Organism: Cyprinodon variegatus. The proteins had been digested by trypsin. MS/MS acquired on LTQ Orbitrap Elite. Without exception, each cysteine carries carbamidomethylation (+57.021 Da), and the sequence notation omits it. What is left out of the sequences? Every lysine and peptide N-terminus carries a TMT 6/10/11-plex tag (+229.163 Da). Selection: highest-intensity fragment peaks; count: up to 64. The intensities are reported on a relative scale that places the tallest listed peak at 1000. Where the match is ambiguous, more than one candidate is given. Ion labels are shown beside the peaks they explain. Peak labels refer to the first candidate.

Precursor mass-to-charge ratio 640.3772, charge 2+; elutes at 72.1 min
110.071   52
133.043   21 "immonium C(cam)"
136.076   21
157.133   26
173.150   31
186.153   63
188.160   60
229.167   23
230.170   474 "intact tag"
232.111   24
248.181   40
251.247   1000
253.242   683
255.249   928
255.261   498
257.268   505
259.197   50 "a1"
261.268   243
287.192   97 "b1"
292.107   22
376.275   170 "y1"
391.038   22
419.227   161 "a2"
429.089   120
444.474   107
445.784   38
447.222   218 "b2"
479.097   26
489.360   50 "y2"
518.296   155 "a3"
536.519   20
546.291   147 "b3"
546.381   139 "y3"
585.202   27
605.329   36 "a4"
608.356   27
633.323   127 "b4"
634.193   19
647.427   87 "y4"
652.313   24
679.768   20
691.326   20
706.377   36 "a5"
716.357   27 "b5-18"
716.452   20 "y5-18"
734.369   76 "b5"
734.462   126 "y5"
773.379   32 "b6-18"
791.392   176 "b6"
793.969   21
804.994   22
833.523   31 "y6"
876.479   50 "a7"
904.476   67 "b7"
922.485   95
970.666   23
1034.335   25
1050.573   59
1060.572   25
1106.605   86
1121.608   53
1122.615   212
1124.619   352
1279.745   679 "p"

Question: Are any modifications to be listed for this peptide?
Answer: No, nothing to report.

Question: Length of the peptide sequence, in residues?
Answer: Residues: 8.

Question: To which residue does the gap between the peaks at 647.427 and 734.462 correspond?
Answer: The interval measures 87.035 and matches serine (S), residue mass 87.032.

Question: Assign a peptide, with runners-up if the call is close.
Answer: GCVSTGLK (confidence 99%)